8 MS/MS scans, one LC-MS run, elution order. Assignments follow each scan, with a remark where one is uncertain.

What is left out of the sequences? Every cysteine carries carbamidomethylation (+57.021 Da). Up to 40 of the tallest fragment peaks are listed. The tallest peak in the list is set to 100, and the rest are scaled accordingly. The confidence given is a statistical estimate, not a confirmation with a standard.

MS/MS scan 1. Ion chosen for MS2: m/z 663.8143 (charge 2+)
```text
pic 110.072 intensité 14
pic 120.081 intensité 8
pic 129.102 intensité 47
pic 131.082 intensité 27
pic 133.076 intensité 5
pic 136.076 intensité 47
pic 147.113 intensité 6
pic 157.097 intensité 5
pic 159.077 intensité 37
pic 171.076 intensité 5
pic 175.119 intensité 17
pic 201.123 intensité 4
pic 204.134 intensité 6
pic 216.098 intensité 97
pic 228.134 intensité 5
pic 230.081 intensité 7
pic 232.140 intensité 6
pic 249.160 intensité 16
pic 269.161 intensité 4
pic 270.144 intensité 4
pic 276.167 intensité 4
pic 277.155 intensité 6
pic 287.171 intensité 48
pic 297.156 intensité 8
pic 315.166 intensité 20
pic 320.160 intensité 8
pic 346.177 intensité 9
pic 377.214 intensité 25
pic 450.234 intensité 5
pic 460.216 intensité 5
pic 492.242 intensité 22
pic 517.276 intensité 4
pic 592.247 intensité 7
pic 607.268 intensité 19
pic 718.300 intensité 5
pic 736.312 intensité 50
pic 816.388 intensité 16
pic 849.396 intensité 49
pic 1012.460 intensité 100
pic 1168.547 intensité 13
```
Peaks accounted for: 129.102 (internal-GV-CO) | 131.082 (a2) | 136.076 (imm(Y)) | 157.097 (internal-GV) | 159.077 (b2) | 175.119 (y1) | 216.098 (b3) | 228.134 (internal-AGV) | 249.160 (internal-YI-CO) | 276.167 (y2) | 277.155 (internal-YI) | 287.171 (a4) | 297.156 (b4-H2O) | 315.166 (b4) | 320.160 (internal-GVY) | 377.214 (y3) | 460.216 (b5-H2O) | 492.242 (y4) | 607.268 (y5) | 718.300 (y6-H2O) | 736.312 (y6) | 849.396 (y7) | 1012.460 (y8) | 1168.547 (y10)
Peptide matches:
#1 SAGVYIEDDTTR, 99%
Chemical formula: C55H87N15O23; Calculated monoisotopic mass: 1325.6099 Da; Mass error: +3.1 ppm; Bonds covered: 10 of 11; Precursor neutral mass: 1325.614 Da; Order not fixed by the main ion series: S1-A2

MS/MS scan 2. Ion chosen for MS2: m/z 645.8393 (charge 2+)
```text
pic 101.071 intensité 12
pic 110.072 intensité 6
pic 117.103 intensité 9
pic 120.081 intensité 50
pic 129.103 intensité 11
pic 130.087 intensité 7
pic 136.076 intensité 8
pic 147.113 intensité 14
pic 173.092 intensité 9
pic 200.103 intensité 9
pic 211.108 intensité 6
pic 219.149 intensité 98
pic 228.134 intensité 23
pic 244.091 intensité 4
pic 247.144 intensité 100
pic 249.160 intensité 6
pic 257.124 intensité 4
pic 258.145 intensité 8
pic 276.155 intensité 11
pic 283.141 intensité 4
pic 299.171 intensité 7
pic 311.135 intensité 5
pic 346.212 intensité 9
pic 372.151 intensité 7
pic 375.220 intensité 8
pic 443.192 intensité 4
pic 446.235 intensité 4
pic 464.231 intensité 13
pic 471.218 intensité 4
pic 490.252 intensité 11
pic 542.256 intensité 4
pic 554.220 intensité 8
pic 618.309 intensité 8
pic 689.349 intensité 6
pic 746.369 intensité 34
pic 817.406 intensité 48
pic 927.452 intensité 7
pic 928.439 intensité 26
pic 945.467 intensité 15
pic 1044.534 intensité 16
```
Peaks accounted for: 101.071 (imm(Q)) | 120.081 (imm(F)) | 129.103 (y1-H2O) | 130.087 (y1-NH3) | 147.113 (y1) | 200.103 (internal-QA) | 219.149 (a2) | 228.134 (internal-VQ) | 244.091 (internal-QD) | 247.144 (b2) | 257.124 (internal-QAG) | 258.145 (y2-H2O) | 276.155 (y2) | 299.171 (internal-VQA) | 346.212 (b3) | 372.151 (internal-GAQD) | 375.220 (y3) | 464.231 (y9-H2O^2) | 490.252 (y4) | 618.309 (y5) | 689.349 (y6) | 746.369 (y7) | 817.406 (y8) | 927.452 (y9-H2O) | 928.439 (y9-NH3) | 945.467 (y9) | 1044.534 (y10)
Peptide matches:
#1 VFVQAGAQDVEK, 99%
Chemical formula: C57H91N15O19; Calculated monoisotopic mass: 1289.6616 Da; Mass error: +1.9 ppm; Bonds covered: 10 of 11; Precursor neutral mass: 1289.664 Da; Order not fixed by the main ion series: V1-F2

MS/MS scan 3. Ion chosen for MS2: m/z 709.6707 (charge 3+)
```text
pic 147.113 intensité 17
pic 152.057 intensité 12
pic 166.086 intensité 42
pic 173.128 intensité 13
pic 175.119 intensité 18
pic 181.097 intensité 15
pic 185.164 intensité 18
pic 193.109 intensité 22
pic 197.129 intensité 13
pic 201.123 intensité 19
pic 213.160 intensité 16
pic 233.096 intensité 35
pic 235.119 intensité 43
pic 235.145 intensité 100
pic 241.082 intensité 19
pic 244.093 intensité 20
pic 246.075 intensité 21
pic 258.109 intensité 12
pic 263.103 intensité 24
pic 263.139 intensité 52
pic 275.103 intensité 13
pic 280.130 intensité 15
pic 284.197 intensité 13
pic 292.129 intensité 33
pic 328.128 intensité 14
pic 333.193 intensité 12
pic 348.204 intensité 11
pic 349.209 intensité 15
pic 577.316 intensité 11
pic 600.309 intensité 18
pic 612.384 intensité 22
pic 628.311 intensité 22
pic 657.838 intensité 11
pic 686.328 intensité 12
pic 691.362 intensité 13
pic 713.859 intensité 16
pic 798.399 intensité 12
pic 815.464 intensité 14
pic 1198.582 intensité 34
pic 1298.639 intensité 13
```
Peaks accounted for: 166.086 (y1) | 235.145 (a2) | 263.103 (y2-NH3) | 263.139 (b2) | 280.130 (y2) | 628.311 (b5) | 1198.582 (b10)
Peptide matches:
#1 YVVEHPKDETVQYQENF picked at isotope +2, 90%
Chemical formula: C96H137N23O32; Calculated monoisotopic mass: 2123.9800 Da; Bonds covered: 5 of 16; Precursor neutral mass: 2125.990 Da (M+2 peak); Order not fixed by the main ion series: Y1-V2, V3-H5, P6-T10, V11-E15

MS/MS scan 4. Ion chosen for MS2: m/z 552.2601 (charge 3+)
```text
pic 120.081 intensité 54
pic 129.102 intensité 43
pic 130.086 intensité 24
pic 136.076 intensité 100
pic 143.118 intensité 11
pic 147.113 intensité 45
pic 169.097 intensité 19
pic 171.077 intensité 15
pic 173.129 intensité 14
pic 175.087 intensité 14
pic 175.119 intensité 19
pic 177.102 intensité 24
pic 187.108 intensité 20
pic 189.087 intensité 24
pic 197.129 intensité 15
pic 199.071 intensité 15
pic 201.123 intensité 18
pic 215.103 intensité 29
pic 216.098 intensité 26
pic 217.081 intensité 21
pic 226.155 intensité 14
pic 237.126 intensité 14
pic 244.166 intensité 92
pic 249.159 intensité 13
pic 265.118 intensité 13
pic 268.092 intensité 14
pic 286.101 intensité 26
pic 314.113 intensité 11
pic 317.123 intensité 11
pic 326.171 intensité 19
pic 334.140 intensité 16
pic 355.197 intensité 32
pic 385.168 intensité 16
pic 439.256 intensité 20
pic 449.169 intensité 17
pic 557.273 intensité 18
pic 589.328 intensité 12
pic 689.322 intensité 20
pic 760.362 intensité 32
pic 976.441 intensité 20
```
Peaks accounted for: 129.102 (y1-H2O) | 130.086 (y1-NH3) | 136.076 (imm(Y)) | 147.113 (y1) | 171.077 (internal-ST-H2O) | 173.129 (internal-LS-CO) | 187.108 (y3^2) | 189.087 (internal-ST) | 199.071 (internal-SE-H2O) | 201.123 (internal-LS) | 215.103 (b2) | 217.081 (internal-SE) | 226.155 (y2-H2O) | 244.166 (y2) | 265.118 (internal-TY) | 317.123 (internal-NW[+15.9949]) | 355.197 (y3-H2O) | 385.168 (b4-H2O) | 557.273 (y4-H2O) | 689.322 (y5) | 760.362 (y6) | 976.441 (y8)
Peptide matches:
#1 VDSTYLSEANW[+15.9949]EPK, 75%
Precursor neutral mass: 1653.758 Da

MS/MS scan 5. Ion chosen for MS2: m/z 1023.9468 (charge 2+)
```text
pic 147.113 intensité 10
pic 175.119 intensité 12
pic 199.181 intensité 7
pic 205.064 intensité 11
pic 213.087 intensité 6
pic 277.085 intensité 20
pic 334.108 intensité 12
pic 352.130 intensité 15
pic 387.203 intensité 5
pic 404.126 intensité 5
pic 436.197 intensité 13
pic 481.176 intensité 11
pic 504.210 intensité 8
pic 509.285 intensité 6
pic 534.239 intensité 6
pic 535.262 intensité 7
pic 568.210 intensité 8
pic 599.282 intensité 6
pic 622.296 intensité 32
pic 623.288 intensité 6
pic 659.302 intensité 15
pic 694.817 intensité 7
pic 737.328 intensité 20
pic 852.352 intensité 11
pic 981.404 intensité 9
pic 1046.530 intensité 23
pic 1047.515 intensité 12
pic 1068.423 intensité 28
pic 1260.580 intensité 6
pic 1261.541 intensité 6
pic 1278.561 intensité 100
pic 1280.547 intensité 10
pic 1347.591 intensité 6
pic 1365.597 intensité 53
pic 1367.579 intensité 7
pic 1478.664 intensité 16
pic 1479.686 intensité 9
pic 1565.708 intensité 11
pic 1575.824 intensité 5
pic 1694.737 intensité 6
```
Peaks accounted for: 175.119 (y1) | 205.064 (internal-GM[+15.9949]) | 277.085 (internal-M[+15.9949]E) | 334.108 (internal-GM[+15.9949]E) | 352.130 (b3) | 436.197 (y3) | 481.176 (b4) | 504.210 (b5-CH4SO) | 535.262 (y4) | 568.210 (b5) | 622.296 (y5) | 737.328 (y6) | 852.352 (y7) | 981.404 (y8) | 1068.423 (y9) | 1261.541 (y11-NH3) | 1278.561 (y11) | 1347.591 (y12-H2O) | 1365.597 (y12) | 1478.664 (y13) | 1565.708 (y14) | 1694.737 (y15)
Peptide matches:
#1 FGM[+15.9949]ESLSPISEDDSVTCR picked at isotope +1, 99%
Chemical formula: C83H132N22O34S2; Calculated monoisotopic mass: 2044.8718 Da; Bonds covered: 13 of 17; Precursor neutral mass: 2045.879 Da (M+1 peak); Order not fixed by the main ion series: F1-M3, P8-I9, T16-C17

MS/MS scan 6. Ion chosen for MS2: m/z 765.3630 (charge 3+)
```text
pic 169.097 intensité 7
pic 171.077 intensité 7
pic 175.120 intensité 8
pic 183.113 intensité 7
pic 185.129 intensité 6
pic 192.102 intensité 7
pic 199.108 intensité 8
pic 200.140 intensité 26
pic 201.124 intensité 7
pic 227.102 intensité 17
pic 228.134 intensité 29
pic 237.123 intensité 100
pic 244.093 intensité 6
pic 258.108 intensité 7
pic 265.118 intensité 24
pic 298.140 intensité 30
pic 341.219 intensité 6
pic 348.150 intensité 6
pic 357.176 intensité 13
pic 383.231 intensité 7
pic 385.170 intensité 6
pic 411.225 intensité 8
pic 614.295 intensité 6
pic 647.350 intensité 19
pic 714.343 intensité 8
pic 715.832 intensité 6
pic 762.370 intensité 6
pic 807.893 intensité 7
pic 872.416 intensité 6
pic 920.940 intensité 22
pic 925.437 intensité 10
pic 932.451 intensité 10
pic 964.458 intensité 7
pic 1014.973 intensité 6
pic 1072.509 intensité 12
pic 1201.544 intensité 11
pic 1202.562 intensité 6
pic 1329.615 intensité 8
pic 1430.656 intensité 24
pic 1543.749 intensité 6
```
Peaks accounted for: 185.129 (internal-AI) | 199.108 (internal-PE-CO) | 227.102 (internal-PE) | 237.123 (a2) | 258.108 (internal-QE) | 265.118 (b2) | 298.140 (internal-PEA) | 385.170 (internal-SPEA) | 411.225 (internal-PEAI) | 647.350 (y5) | 715.832 (y11^2) | 762.370 (y6) | 807.893 (y13^2) | 872.416 (y14^2) | 920.940 (y15^2) | 925.437 (y7) | 964.458 (b9) | 1014.973 (y17^2) | 1072.509 (y8) | 1201.544 (y9) | 1329.615 (y10) | 1430.656 (y11) | 1543.749 (y12)
Peptide matches:
#1 TYTSPEAITQEFYDSRQEK picked at isotope +1, 99%
Chemical formula: C100H149N25O37; Calculated monoisotopic mass: 2292.0546 Da; Bonds covered: 12 of 18; Precursor neutral mass: 2293.067 Da (M+1 peak); Order not fixed by the main ion series: T1-Y2, T3-S4, S15-K19

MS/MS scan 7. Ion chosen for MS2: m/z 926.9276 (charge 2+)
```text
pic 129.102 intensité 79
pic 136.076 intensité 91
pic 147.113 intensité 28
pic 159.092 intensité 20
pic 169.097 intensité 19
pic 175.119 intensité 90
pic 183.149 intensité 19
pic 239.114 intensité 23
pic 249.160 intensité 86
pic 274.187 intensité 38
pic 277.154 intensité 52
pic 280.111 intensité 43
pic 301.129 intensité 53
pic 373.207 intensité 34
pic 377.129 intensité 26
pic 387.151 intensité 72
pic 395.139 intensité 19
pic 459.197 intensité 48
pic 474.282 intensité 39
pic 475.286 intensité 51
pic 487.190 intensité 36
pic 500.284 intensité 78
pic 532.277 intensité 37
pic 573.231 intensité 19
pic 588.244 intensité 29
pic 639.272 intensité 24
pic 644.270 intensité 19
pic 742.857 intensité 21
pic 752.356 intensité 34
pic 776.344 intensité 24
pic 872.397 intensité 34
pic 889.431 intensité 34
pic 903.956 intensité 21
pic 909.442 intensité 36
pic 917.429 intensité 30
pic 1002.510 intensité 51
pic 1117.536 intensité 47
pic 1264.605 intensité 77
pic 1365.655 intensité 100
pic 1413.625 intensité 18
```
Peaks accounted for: 136.076 (imm(Y)) | 175.119 (y1) | 239.114 (internal-HT) | 274.187 (y2) | 301.129 (internal-YH) | 459.197 (a4) | 487.190 (b4) | 532.277 (y4) | 588.244 (b5) | 742.857 (y12-H2O^2) | 776.344 (y6) | 872.397 (y7-NH3) | 889.431 (y7) | 917.429 (precursor-H2O^2) | 1002.510 (y8) | 1117.536 (y9) | 1264.605 (y10) | 1365.655 (y11)
Peptide matches:
#1 ADYHTFDILEDEEVR picked at isotope +1, 99%
Chemical formula: C81H118N20O30; Calculated monoisotopic mass: 1850.8323 Da; Bonds covered: 9 of 14; Precursor neutral mass: 1851.841 Da (M+1 peak); Order not fixed by the main ion series: A1-H4, E10-D11

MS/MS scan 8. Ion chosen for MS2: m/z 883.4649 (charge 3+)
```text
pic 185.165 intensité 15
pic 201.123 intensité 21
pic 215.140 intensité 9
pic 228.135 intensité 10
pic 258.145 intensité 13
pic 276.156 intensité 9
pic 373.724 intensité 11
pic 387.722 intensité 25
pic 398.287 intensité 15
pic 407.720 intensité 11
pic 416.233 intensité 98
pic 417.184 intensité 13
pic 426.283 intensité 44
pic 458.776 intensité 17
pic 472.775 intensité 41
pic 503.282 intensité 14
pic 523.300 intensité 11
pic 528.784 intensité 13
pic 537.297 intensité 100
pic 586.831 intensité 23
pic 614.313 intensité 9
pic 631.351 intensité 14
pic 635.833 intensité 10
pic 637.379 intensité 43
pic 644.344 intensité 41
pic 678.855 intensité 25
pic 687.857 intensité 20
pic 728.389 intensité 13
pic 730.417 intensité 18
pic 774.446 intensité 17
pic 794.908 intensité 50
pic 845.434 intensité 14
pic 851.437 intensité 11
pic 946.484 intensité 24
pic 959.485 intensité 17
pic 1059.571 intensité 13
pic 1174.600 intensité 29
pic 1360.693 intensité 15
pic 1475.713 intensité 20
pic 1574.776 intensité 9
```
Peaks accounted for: 215.140 (internal-LT) | 228.135 (internal-VQ) | 258.145 (y2-H2O) | 276.156 (y2) | 387.722 (b7^2) | 398.287 (a4) | 407.720 (b8-NH3^2) | 416.233 (b8^2) | 426.283 (b4) | 472.775 (b9^2) | 503.282 (y4) | 528.784 (b10-NH3^2) | 537.297 (b10^2) | 586.831 (b11^2) | 614.313 (y5-NH3) | 631.351 (y5) | 635.833 (b12-NH3^2) | 637.379 (b6) | 644.344 (b12^2) | 678.855 (b13-H2O^2) | 687.857 (b13^2) | 728.389 (b14-H2O^2) | 730.417 (y6) | 774.446 (b7) | 794.908 (b15^2) | 845.434 (y7) | 946.484 (y8) | 959.485 (b18^2) | 1059.571 (y9) | 1174.600 (y10) | 1360.693 (y12) | 1475.713 (y13) | 1574.776 (y14)
Peptide matches:
#1 RVAVPNHGLEVDSVDLTDVQNLEK picked at isotope +1, 99%
Chemical formula: C113H187N33O40; Calculated monoisotopic mass: 2646.3613 Da; Bonds covered: 17 of 23; Precursor neutral mass: 2647.373 Da (M+1 peak); Order not fixed by the main ion series: R1-V4, P5-N6, N21-L22, E23-K24

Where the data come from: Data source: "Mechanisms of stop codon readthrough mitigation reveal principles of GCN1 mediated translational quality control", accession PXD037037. The study covers Caenorhabditis elegans and Homo sapiens. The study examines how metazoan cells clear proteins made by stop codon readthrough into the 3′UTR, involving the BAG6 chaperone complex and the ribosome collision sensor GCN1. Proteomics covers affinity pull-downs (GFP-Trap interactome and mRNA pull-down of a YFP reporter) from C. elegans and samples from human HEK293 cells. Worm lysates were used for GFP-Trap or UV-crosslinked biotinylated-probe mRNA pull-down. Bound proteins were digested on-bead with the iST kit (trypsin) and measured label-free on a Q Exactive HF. Peptides were generated by digestion with trypsin. Fragment spectra were generated by HCD and measured on Q Exactive HF.